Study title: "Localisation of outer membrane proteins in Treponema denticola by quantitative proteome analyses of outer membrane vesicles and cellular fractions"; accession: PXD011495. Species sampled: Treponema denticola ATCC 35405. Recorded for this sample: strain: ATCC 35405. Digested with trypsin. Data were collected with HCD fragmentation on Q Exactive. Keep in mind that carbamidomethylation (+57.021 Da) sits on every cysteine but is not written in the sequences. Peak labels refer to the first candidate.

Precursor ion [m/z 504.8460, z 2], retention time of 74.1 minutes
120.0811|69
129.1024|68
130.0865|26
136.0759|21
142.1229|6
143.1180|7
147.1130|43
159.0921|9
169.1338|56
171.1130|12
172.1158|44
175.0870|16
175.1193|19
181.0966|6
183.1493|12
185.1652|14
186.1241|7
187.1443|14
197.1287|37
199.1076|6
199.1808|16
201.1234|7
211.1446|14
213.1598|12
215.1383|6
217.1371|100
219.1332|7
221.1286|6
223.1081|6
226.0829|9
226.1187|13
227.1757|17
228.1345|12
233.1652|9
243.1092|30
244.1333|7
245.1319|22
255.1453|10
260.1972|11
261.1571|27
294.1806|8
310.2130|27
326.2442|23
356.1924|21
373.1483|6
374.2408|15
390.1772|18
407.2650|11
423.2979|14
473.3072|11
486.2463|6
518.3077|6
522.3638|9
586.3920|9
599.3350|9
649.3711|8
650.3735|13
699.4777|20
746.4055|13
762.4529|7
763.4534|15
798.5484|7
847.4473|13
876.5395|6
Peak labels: 147.1130 y1, 261.1571 y2, 374.2408 y3, 473.3072 y4, 586.3920 y5, 699.4777 y6, 798.5484 y7, 211.1446 b2, 310.2130 b3, 423.2979 b4, 129.1024 y1-H2O, 130.0865 y1-NH3, 183.1493 a2, 326.2442 internal-VLI, 522.3638 internal-PVLIV
Candidate sequences:
  IPVLIVINK	99%
PTMs: none
Elemental formula: C49H89N11O11
Error: +3.1 ppm
Bonds covered: 7 of 8
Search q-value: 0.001
Source protein: Small ribosomal subunit biogenesis GTPase RsgA (yjeQ, Q73MQ9)
Protein positions: 120-128
Residues the ladder does not order: I1-P2